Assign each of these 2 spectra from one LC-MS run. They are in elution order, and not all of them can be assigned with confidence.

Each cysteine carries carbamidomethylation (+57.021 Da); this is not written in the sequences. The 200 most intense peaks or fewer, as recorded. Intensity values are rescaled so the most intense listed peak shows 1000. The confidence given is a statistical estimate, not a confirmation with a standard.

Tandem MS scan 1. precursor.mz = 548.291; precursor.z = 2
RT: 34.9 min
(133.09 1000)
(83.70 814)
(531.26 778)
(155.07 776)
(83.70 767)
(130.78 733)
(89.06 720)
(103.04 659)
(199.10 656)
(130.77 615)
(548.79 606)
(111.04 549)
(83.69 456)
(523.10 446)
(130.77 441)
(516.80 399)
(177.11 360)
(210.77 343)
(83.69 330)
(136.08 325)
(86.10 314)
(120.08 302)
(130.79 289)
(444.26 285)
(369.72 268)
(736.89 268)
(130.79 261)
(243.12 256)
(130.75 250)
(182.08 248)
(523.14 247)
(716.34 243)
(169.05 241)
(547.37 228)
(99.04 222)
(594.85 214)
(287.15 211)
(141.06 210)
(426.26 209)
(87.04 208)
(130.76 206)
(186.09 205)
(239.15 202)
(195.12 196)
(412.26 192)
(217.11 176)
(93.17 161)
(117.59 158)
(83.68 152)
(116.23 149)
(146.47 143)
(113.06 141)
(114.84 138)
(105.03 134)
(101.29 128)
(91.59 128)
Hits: none found

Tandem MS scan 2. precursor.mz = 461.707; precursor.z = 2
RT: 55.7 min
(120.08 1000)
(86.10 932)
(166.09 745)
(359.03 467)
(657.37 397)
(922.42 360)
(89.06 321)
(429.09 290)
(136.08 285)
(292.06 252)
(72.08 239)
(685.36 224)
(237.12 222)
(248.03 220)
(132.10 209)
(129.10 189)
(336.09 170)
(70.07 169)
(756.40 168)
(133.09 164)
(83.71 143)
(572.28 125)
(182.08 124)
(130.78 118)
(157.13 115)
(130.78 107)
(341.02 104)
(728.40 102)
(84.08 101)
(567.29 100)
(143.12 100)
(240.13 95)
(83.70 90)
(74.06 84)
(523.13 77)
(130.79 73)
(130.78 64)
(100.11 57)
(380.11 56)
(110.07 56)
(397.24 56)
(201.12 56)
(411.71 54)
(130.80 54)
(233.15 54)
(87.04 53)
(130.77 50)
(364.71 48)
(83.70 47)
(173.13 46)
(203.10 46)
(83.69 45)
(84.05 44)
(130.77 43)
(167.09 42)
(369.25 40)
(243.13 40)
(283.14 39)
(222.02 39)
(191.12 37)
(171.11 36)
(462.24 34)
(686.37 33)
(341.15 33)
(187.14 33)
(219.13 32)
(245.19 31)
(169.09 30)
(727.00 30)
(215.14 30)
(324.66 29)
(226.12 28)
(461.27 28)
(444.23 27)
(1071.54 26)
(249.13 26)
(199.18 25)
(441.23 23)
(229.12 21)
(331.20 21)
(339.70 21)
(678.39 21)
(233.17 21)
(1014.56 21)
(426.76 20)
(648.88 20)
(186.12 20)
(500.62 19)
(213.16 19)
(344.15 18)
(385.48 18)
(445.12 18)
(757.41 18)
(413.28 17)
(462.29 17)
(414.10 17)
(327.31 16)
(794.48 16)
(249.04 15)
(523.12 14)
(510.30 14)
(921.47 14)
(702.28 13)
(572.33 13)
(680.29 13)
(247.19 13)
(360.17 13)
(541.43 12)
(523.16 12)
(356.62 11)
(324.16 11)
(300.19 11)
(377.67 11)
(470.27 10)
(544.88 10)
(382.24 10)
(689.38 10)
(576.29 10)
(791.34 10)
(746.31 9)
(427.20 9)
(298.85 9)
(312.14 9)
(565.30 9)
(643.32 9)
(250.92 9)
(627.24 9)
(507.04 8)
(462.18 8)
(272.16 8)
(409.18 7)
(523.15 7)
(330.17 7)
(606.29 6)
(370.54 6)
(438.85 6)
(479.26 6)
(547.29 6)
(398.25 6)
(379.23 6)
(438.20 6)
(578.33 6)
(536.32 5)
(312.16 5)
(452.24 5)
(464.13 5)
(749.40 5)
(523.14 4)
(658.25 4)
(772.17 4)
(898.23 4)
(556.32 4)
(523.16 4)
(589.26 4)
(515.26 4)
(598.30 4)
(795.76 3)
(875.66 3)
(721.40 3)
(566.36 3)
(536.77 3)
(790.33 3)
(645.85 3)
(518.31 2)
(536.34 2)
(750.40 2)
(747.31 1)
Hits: unassigned

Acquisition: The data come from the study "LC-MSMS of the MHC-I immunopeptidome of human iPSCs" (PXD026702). Sample species: Homo sapiens. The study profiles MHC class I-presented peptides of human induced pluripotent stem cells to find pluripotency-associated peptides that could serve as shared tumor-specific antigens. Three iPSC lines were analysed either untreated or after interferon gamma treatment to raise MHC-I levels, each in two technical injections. Protease: none. Acquired on Q Exactive HF.